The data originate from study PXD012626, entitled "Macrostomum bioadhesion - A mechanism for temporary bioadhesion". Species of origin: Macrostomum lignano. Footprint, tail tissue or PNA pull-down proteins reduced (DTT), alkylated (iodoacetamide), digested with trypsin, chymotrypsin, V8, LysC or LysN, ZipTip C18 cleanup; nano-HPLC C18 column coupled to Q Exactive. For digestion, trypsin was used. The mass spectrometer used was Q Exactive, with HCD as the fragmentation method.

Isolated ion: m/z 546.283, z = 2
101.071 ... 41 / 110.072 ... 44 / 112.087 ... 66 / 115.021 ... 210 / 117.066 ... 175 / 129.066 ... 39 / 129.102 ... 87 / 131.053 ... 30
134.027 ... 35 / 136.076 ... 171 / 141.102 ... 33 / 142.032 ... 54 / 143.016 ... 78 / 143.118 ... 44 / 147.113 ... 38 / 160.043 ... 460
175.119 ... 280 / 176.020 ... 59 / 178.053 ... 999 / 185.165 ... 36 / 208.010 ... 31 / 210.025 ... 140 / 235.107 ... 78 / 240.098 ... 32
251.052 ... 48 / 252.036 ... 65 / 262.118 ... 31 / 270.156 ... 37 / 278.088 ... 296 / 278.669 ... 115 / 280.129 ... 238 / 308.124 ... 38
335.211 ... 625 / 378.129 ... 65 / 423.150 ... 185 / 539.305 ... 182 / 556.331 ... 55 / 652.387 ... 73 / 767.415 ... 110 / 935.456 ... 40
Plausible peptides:
* (+57.02)-SYDLPQRR | tentative, 60%
Precursor neutral mass: 1090.551 Da
Fragment assignments: 335.21 -> y5^2+; 175.12 -> y1; 280.13 -> a2; 423.15 -> b3; 539.31 -> y4-17; 117.07 -> a1; 136.08 -> immonium Y; 278.67 -> y4^2+; 767.42 -> y6-17; 652.39 -> y5-17; 112.09 -> immonium R-17; 556.33 -> y4; 101.07 -> immonium Q; 308.12 -> b2; 270.16 -> y4-17^2+